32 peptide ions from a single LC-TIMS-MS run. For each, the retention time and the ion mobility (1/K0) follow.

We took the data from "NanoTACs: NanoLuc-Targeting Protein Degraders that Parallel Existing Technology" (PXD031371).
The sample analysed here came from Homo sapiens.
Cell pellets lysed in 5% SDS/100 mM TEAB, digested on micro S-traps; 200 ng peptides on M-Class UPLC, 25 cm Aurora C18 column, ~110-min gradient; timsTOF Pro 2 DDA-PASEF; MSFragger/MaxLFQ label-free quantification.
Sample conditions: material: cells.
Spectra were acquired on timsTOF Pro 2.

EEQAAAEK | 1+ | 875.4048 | 11.0 min | 1.264
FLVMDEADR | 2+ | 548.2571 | 64.6 min | 0.853
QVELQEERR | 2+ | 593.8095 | 15.1 min | 0.871
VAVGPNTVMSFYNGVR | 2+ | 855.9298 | 93.2 min | 1.034
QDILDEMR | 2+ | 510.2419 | 67.9 min | 0.847
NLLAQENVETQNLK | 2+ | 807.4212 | 66.0 min | 1.017
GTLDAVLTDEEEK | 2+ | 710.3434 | 71.3 min | 0.992
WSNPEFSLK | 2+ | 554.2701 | 71.4 min | 0.838
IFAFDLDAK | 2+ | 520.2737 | 86.9 min | 0.863
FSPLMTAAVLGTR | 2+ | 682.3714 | 92.2 min | 0.966
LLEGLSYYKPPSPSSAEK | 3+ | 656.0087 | 75.0 min | 0.819
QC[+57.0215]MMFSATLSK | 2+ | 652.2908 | 69.6 min | 0.935
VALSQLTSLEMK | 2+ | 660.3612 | 86.9 min | 0.941
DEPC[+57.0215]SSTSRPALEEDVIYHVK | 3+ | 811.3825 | 69.4 min | 0.994
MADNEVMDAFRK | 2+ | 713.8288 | 63.7 min | 0.974
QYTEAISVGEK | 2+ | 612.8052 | 49.4 min | 0.889
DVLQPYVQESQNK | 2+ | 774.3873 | 62.3 min | 0.999
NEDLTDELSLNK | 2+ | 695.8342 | 73.1 min | 0.947
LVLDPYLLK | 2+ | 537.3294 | 91.8 min | 0.845
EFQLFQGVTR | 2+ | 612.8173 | 84.6 min | 0.887
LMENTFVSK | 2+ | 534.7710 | 53.4 min | 0.823
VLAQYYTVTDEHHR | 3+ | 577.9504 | 47.2 min | 0.809
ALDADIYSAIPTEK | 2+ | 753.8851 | 84.6 min | 1.000
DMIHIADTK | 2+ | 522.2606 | 48.7 min | 0.835
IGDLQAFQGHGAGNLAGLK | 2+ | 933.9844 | 77.5 min | 1.118
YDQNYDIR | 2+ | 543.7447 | 43.8 min | 0.856
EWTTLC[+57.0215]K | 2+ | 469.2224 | 47.9 min | 0.808
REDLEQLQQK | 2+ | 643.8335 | 38.1 min | 0.900
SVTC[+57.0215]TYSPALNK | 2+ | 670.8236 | 47.9 min | 0.920
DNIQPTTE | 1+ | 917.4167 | 40.3 min | 1.310
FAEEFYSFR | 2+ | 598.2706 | 82.5 min | 0.873
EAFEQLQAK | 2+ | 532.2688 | 47.5 min | 0.832